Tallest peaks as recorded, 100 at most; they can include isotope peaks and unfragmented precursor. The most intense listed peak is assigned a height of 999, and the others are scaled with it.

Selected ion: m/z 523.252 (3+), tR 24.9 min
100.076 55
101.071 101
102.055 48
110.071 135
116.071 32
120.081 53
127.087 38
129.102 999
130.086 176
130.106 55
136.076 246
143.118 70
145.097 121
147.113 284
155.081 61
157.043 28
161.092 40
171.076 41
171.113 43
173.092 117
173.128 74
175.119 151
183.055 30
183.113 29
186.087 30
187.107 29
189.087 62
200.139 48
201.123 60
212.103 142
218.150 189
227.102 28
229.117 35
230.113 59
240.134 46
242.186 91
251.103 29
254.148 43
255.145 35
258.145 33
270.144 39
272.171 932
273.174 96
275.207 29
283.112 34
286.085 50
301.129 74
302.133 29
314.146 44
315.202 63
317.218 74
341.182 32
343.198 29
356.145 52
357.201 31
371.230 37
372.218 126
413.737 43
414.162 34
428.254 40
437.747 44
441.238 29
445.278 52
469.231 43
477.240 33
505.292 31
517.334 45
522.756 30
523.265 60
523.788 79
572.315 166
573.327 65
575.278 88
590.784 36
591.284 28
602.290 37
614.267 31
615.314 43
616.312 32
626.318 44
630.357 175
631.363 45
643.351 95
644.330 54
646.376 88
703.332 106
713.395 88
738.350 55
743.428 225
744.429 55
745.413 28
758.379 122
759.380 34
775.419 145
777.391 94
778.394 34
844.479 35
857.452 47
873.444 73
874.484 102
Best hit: LKEGDTM[+15.9949]M[+15.9949]GQQVAK
Confidence in the match: 99%
Residues whose order the peaks leave open: L1-K2, D5-T6
Explained peaks: y1 at 147.113, y2 at 218.150, y3 at 317.218, y4 at 445.278, y5 at 573.327, y6 at 630.357, y7 at 777.391, b2 at 242.186, b3 at 371.230, b4 at 428.254, b6 at 644.330, y1-H2O at 129.102, y1-NH3 at 130.086, y2-H2O at 200.139, y2-NH3 at 201.123, y7-CH4SO at 713.395, b6-H2O at 626.318, imm(Q) at 101.071, imm(E) at 102.055, y1-H2O+i at 130.106, y6+i at 631.363, y7+i at 778.394
Likely also present: STVDAPTAAGR/2 at m/z 523.27, with y1 at 175.119, b2 at 189.087, y6 at 572.315, y7 at 643.351, y8 at 758.379, y9 at 857.452

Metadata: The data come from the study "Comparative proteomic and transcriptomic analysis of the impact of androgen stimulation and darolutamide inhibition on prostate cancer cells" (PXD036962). Species sampled: Homo sapiens. Protease: trypsin. MS/MS on Q Exactive Plus, fragmentation by HCD.